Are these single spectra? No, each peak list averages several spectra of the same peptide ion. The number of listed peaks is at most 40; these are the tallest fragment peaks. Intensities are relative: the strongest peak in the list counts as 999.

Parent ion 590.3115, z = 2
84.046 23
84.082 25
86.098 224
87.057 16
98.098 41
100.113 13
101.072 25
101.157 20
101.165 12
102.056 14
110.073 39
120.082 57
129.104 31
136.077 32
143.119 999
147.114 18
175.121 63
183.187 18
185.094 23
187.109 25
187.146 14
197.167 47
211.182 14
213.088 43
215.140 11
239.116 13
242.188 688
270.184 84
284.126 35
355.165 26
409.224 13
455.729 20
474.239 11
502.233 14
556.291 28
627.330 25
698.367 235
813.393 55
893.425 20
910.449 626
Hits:
- (cam)-IVPDAAFSFR | 99%
Elemental formula: C55H82N14O15
Intensity explained: 88%
Bond coverage: 7 of 9
Protein match: NAD(P)H-flavin reductase (fre, P0AEN1)
Location: 23-32
Taxon: Escherichia coli
Stretches of unproven order: I1-V2, S8-F9
Peak assignments: {"L/I immonium": 86.098, "F immonium": 120.082, "a1": 143.119, "y1": 175.121, "int PD-CO": 185.094, "int PD": 213.088, "a2": 242.188, "b2": 270.184, "int PDA": 284.126, "int PDAA": 355.165, "y3": 409.224, "y8^2+": 455.729, "int PDAAF": 502.233, "y4": 556.291, "y5": 627.330, "y6": 698.367, "y7": 813.393, "y8-NH3": 893.425, "y8": 910.449}

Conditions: Sample organism: Escherichia coli. The experiment used HCD for fragmentation.